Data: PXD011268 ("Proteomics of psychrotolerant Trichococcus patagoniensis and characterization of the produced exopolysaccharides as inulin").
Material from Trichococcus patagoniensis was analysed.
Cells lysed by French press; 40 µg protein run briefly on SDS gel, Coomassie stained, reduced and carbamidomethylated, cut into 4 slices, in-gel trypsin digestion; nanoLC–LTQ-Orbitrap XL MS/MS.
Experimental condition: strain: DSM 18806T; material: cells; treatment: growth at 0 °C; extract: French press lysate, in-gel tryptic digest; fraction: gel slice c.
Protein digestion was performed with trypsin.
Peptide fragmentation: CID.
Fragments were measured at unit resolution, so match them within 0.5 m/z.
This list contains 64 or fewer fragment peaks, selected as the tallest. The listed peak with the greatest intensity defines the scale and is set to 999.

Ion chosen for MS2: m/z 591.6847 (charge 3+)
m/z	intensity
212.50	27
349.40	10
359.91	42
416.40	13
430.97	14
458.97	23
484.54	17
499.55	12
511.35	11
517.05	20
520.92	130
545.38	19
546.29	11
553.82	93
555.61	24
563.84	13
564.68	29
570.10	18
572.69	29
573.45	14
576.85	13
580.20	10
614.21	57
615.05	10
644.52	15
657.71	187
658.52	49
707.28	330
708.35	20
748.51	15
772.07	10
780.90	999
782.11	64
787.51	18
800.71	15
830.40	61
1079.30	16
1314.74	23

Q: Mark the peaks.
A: b3 at 359.91, b4 at 458.97, y14^3 or y9^2 at 520.92, y15^3 at 553.82, y10-18^2 at 555.61, y10^2 at 564.68, y11^2 at 614.21, y12^2 at 657.71, y13^2 at 707.28, y14^2 at 780.90, y15^2 at 830.40, y12 at 1314.74

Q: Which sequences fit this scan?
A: IVM(+15.99)VSVSQLIAEAIKR
Estimated confidence: 99%
Could also be: nothing close

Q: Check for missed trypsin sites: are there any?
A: 1, namely after K15.

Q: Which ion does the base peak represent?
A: The ion observed at m/z 780.90 is y14^2. It represents the last 14 residues (MVSVSQLIAEAIKR), charge 2+.

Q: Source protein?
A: Ribose-phosphate pyrophosphokinase (prs, A0A2T5IPA8), residues 292 to 307.

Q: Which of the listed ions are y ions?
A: y10, y11, y12, y13, y14 and y15.